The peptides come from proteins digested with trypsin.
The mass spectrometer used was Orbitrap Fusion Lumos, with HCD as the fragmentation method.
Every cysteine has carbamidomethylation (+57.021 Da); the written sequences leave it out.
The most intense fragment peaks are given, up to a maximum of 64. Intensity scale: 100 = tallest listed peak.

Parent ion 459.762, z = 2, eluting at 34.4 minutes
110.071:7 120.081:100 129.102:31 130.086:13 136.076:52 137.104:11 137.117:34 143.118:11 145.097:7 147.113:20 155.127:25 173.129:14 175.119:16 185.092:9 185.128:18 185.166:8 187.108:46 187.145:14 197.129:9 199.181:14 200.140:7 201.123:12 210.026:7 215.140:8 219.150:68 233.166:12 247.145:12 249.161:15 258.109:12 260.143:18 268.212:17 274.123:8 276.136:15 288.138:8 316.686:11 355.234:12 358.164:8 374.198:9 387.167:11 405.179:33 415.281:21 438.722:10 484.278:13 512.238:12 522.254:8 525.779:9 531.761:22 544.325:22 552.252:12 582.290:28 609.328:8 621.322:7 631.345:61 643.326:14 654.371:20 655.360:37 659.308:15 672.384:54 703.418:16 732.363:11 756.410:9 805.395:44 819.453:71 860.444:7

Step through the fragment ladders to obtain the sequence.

With m/z 459.762 and charge 2+, the precursor has a neutral mass of 917.509 Da.

y ladder, starting at 19.018 for water plus a proton, read from the C-terminus:
y1 155.127: +136.109 = K(+8.01)
y2 268.212: +113.085 = L/I
y3 415.281: +147.069 = F
y4 544.325: +129.044 = E
y5 672.384: +128.059 = Q
y6 819.453: +147.069 = F
Remaining mass between the last y ion and MH+: 99.06 = V

The peptide assignment is VFQEFIK[+8.0142], for which the calculated mass is 917.510 Da. The mass differences alone cannot distinguish L from I.

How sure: very strong
What each peak is:
  120.08 imm(F)
  137.12 y1-H2O
  155.13 y1
  219.15 a2
  247.15 b2
  268.21 y2
  387.17 int. FQE-H2O
  405.18 int. FQE
  415.28 y3
  544.33 y4
  654.37 y5-H2O
  655.36 y5-NH3
  672.38 y5
  819.45 y6